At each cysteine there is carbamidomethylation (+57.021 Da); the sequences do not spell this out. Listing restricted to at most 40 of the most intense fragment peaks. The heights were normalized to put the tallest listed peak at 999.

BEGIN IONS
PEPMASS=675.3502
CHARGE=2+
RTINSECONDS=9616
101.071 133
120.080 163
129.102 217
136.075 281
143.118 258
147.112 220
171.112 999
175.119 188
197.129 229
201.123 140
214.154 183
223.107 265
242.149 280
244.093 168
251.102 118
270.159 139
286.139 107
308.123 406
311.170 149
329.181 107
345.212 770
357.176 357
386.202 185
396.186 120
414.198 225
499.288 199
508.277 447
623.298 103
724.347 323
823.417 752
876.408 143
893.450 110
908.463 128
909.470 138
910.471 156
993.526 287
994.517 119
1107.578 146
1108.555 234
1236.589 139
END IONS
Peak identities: 147.112 y1 +K; 345.212 y3 +PT; 508.277 y4 +Y; 623.298 y5 +D; 724.347 y6 +T; 823.417 y7 +V; 993.526 y9 +GI; 1108.555 y10 +D; 1236.589 y12 +GA; 171.112 b2 +LG; 242.149 b3 +A; 357.176 b4 +D; 414.198 b5 +G; 129.102 y1-H2O; 396.186 b5-H2O; 143.118 a2; 214.154 a3; 329.181 a4; 386.202 a5; 201.123 VT internal; 244.093 GAD internal; 286.139 DGI internal; 136.075 Y immonium
Call: LGADGIVTDYPTK [99%]
PTMs: none | Elemental formula: C60H96N14O21 | Matched intensity: 70% | Cleavages seen: 11 of 12 | Protein match: GP-PDE domain-containing protein (TRIADDRAFT_59178, B3S532)

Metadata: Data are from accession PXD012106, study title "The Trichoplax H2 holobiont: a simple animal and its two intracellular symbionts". This one is from Trichoplax sp. H2. The sample: material: whole animals. Cleaved with trypsin. Peptides were fragmented with HCD and the spectra were recorded on Q Exactive.